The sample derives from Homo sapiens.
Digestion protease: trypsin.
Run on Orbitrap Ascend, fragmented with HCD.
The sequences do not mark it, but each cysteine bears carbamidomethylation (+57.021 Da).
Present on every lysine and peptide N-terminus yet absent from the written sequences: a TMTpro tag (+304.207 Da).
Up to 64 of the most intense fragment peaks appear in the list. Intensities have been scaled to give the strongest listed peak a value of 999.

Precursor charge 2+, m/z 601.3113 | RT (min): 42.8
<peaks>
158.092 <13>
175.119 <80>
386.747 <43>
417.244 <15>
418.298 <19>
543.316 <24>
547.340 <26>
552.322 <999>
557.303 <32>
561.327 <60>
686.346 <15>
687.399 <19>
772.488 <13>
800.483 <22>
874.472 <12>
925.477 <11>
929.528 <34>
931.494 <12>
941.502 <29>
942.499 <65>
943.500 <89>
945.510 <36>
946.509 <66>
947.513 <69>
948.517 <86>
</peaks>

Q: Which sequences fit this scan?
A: LEAS[+79.9663]IER
How sure: fairly high
Alternatives: IEAS[+79.9663]LER (very low)
Leucine and isoleucine cannot be told apart here.

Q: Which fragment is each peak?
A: 175.119 y1 | 417.244 y3 | 418.298 b1 | 547.340 b2 | 158.092 y1-NH3 | 557.303 y5-H3PO4 | 686.346 y6-H3PO4 | 687.399 b4-H3PO4 | 800.483 b5-H3PO4 | 929.528 b6-H3PO4 | 552.322 parent-H3PO4 2+

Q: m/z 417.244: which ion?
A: Ion y3 is the peak at m/z 417.244: the last 3 residues (IER), charge 1+.